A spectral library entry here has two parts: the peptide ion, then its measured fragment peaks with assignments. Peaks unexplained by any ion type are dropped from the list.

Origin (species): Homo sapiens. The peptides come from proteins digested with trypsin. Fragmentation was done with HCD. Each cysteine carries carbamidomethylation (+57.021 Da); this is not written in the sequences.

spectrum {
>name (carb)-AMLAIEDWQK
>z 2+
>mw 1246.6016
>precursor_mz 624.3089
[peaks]
104.053(10000) = imm(M)
115.050(1617) = b1
129.102(1417) = y1-H2O
130.086(1029) = y1-NH3
147.113(1489) = y1
157.134(2054) = internal LA-CO
159.092(2455) = imm(W)
185.129(1194) = internal LA
218.096(2299) = a2
246.091(7446) = b2
257.160(937) = y2-H2O
258.145(2203) = y2-NH3
275.172(1598) = y2
302.114(773) = internal DW
315.146(1493) = internal WQ
358.162(1698) = internal IED
359.175(3738) = b3
427.253(419) = internal LAIE
429.198(1254) = internal AIED
430.212(1011) = b4
431.156(617) = internal EDW
461.252(2610) = y3
576.279(1456) = y4
687.314(776) = y5-H2O
705.321(1869) = y5
818.409(1301) = y6
889.444(2291) = y7
1002.526(457) = y8
}
Probability: 0.99

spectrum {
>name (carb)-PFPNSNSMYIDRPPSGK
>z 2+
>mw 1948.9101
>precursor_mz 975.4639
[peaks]
113.071(7725) = a1
120.081(1051) = imm(F)
129.102(3000) = y1-H2O
141.066(10000) = b1
147.113(617) = y1
184.108(1437) = internal PN-CO
202.082(938) = internal NS
212.103(5396) = internal PN
217.134(1527) = internal FP-CO
245.129(856) = internal FP
260.139(765) = a2
281.124(599) = internal PNS-H2O
288.135(1455) = b2
299.135(3208) = internal PNS
388.219(696) = y4
413.178(1383) = internal PNSN
467.261(644) = y5-H2O
482.199(988) = b4-NH3
485.272(4272) = y5
500.211(930) = internal PNSNS
624.344(738) = y6-NH3
641.373(5103) = y6
756.401(4072) = y7
869.486(4292) = y8
1032.548(5547) = y9
1163.588(2544) = y10
1250.620(2625) = y11
1364.664(869) = y12
1451.695(1148) = y13
1662.783(901) = y15
}
Probability: 0.99

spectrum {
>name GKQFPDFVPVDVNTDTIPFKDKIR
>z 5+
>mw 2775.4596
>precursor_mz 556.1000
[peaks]
101.072(967) = imm(Q)
120.081(7700) = imm(F)
169.134(5659) = internal VP-CO
175.119(3145) = y1
186.124(1196) = b2
187.108(1377) = internal VD-CO
187.144(1750) = internal TI-CO
189.087(909) = internal TD-CO
197.129(2030) = internal VP
213.087(2277) = internal PD
215.103(740) = internal VD
215.139(776) = internal TI
216.098(814) = internal NT
217.082(2084) = internal TD
217.133(1603) = internal FP-CO
245.128(622) = internal FP
312.155(4207) = internal PVD
360.155(1470) = internal FPD
411.226(1038) = internal VPVD
416.298(2007) = y3
452.275(6221) = y7++
459.224(654) = internal PDFV
461.251(1194) = b4
525.267(702) = internal PVDVN
531.326(1401) = y4
620.009(643) = y16+++
659.422(1798) = y5
673.331(996) = b6
715.889(669) = y12-NH3++
792.409(629) = a7
803.374(614) = b7-NH3
806.492(1605) = y6
820.398(2144) = b7
822.939(735) = y14-NH3++
831.447(1357) = y14++
903.541(10000) = y7
919.466(815) = b8
}
Probability: 0.99

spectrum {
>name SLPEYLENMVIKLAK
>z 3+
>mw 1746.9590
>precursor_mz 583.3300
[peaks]
102.056(864) = imm(E)
104.053(1769) = imm(M)
129.103(4314) = y1-H2O
130.087(883) = y1-NH3
136.076(1854) = imm(Y)
147.113(1329) = y1
157.134(541) = internal LA-CO
173.129(10000) = a2
185.129(315) = internal LA
199.108(3113) = internal PE-CO
200.140(406) = y2-H2O
201.124(1404) = b2
215.139(391) = internal LE-CO
218.150(1069) = y2
227.103(4089) = internal PE
242.187(764) = internal IK
243.134(314) = internal LE
244.094(313) = internal EN
249.160(1085) = internal YL-CO
265.119(617) = internal EY-CO
277.155(491) = internal YL
293.113(438) = internal EY
313.224(370) = y3-H2O
331.234(1273) = y3
345.160(577) = internal NMV
357.177(317) = internal LEN
375.135(353) = internal ENM
390.166(2551) = internal PEY
406.201(271) = internal EYL
441.317(252) = y4-H2O
459.330(1304) = y4
503.252(658) = internal LPEY
572.413(1610) = y5
632.292(714) = internal PEYLE
671.482(1097) = y6
746.336(949) = internal PEYLEN
802.523(350) = y7
916.566(511) = y8
1045.609(554) = y9
}
Probability: 0.99

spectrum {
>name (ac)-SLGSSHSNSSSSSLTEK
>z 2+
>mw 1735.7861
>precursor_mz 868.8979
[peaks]
110.071(2628) = imm(H)
129.102(2642) = y1-H2O
130.086(2501) = y1-NH3
147.112(4175) = y1
225.098(1973) = internal SH
225.122(4262) = b2-H2O
258.143(5042) = y2-H2O
276.155(4403) = y2
300.154(5763) = b3
369.175(2128) = b4-H2O
377.203(8535) = y3
456.203(1731) = b5-H2O
490.282(1785) = y4
577.315(1963) = y5
593.266(1963) = b6-H2O
611.277(4352) = b6
623.291(2393) = y12-H2O++
632.293(6073) = y12++
675.808(1982) = y13++
698.308(5735) = b7
738.833(4685) = y15-H2O++
747.839(2585) = y15++
795.373(1659) = y16-H2O++
804.379(1754) = y16++
838.422(1775) = y8
859.898(9454) = precursor-H2O++
860.388(5454) = precursor-NH3++
925.449(2683) = y9
1039.482(5439) = y10
1126.521(10000) = y11
1263.576(2724) = y12
}
Probability: 0.99